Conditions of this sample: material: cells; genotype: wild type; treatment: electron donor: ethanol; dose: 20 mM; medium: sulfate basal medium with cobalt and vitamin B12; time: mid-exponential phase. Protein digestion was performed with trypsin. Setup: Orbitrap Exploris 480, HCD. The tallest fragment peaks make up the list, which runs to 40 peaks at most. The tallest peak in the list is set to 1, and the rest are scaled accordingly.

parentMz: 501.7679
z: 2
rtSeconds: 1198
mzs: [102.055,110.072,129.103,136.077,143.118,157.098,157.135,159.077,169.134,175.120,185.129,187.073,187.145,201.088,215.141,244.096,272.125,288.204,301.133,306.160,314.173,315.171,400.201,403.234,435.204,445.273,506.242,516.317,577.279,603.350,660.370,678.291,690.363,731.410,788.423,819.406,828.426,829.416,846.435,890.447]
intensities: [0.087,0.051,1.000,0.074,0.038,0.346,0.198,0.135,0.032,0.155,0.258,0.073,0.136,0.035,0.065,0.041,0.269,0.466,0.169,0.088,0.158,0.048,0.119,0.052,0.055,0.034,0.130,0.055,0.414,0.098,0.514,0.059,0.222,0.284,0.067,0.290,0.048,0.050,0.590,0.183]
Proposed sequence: GVDAGSLDIR (firm)
Elemental formula: C41H71N13O16; Precursor error: +7.0 ppm; Backbone bonds with an ion: 8 of 9; Protein match: Alpha-amylase/alpha-mannosidase (C3Y92_19115, A0A4P6HQ37); Observed mass: 1001.521 Da
Peak labels: 129.103: a2, 846.435: y8, 660.370: y6, 288.204: y2, 157.098: b2, 731.410: y7, 272.125: b3, 175.120: y1, 159.077: internal DA-CO, 603.350: y5, 187.073: internal DA, 516.317: y4, 403.234: y3, 829.416: y8-NH3, 244.096: internal DAG